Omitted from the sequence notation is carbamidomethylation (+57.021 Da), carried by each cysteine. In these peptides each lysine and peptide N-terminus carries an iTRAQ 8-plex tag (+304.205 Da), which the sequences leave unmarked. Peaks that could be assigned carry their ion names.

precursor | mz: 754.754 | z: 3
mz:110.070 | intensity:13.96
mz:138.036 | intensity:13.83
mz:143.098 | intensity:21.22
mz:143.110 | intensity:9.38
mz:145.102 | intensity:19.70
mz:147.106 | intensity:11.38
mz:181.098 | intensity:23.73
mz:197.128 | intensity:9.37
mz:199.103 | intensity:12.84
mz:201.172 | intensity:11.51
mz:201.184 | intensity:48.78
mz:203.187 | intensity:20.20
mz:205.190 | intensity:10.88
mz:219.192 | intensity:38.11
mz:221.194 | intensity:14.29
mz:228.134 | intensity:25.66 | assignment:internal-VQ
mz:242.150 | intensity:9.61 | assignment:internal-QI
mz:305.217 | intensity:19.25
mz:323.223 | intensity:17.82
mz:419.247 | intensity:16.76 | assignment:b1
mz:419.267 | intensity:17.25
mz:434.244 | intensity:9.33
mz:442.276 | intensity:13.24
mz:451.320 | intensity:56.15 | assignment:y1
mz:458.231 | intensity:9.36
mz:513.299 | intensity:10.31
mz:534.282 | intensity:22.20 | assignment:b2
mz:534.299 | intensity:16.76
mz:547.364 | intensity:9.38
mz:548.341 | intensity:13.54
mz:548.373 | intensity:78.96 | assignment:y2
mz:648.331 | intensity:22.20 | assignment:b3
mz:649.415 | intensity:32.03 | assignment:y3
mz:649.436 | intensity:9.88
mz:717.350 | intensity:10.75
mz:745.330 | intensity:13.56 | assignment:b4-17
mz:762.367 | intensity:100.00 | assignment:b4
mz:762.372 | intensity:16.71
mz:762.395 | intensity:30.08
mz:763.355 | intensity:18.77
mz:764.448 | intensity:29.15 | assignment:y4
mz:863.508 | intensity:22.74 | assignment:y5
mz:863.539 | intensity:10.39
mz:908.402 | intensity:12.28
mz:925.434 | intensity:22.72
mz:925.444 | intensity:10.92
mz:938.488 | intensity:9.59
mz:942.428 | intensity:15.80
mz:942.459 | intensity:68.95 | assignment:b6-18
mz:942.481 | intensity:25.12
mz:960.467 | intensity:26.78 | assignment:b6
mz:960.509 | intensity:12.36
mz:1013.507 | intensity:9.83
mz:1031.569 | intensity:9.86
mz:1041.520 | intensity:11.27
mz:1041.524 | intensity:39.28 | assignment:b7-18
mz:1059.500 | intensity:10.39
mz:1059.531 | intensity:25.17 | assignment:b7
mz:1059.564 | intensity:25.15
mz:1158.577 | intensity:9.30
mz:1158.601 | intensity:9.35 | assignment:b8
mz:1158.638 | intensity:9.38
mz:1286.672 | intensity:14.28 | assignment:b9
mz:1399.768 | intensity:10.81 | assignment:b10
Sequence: NDNNPTVVQIVDTPK 0.99
Modified residues: only the fixed ones; Matched intensity: 47%; Protein match: Dirigent protein (Ahy_A08g040585, A0A445BZN7); Location: 51-65; Taxon: Arachis hypogaea

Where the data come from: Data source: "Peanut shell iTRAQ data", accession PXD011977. The sample analysed here came from Arachis hypogaea. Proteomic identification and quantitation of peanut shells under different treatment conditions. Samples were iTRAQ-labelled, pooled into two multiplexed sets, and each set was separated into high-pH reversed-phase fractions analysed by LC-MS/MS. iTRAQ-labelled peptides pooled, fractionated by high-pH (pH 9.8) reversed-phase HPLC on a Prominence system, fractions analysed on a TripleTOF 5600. Sample conditions: run type: fraction series; material: shell; extract: high-pH reversed-phase peptide fraction; itraq channels: mixed treatment conditions. The proteins were cleaved with trypsin. Acquired on TripleTOF 5600.